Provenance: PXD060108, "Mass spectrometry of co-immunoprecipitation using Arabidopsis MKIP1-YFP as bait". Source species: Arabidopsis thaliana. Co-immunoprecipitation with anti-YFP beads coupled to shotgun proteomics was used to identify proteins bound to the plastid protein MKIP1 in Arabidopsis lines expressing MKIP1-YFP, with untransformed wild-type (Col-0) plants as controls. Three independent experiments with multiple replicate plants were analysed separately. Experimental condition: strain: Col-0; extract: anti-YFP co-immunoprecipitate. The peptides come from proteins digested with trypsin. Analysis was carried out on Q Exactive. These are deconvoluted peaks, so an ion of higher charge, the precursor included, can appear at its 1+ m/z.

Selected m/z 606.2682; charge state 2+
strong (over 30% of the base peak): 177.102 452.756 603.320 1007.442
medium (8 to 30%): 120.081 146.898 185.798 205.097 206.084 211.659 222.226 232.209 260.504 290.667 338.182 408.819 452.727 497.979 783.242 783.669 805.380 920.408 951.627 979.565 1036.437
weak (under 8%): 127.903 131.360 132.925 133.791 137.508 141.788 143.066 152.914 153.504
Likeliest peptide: GFSDSDTNVNR (highly likely)
Mods: none; Elemental formula: C48H74N16O21; Calculated monoisotopic mass: 1210.5214 Da; Error: +0.3 ppm; Explained intensity: 42%; Cleavages seen: 4 of 10; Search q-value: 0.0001; Order taken from the database: G1-F2, S5-D6, T7-R11
Peak labels: 120.081 imm(F), 177.102 a2, 205.097 b2, 603.320 y5, 805.380 y7, 920.408 y8, 1007.442 y9